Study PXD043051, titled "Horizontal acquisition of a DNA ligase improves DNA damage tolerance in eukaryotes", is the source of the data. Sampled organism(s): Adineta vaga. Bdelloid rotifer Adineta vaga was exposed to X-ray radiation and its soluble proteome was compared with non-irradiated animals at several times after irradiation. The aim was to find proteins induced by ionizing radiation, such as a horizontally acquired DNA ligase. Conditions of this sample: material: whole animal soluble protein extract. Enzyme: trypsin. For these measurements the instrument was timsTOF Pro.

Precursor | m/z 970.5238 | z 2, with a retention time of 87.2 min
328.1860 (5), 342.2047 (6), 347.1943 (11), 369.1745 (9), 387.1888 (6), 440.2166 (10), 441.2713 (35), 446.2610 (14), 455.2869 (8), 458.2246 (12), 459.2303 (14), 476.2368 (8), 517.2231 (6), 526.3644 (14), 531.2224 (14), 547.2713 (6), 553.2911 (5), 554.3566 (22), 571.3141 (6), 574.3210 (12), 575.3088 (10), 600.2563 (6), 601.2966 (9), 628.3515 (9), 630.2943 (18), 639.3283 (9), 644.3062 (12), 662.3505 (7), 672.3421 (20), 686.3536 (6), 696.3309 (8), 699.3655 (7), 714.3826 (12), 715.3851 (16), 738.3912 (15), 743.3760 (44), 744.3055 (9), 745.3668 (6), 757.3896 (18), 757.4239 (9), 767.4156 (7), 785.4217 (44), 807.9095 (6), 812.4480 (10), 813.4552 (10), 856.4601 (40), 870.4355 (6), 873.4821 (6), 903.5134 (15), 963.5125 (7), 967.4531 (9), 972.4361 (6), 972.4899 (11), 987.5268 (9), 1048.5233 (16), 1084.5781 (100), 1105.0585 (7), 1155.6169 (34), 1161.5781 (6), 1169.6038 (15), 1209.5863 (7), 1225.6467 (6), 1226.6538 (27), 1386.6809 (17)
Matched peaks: 1084.58 is y10, 785.42 is b7, 856.46 is b8, 441.27 is b4, 1155.62 is y11, 1226.65 is y12, 554.36 is b5, 1386.68 is y13, 526.36 is a5, 446.26 is y4, 574.32 is y5, 714.38 is b6, 347.19 is y3, 639.33 is int. PGGWLQ, 757.42 is a7, 987.53 is y9, 455.29 is int. LIDL, 767.42 is b7-H2O, 342.20 is int. LID, 807.91 is y15++, 873.48 is y7
Interpretation: VLIDLC[+57.0215]AAPGGWLQVAEK
Match confidence: confident, 99%
Modified residues: carbamidomethylation on C6
Precursor error: +4.8 ppm
Bond coverage: 11 of 17
Observed mass: 1939.033 Da
Order taken from the database: V1-I3, W12-L13, A16-K18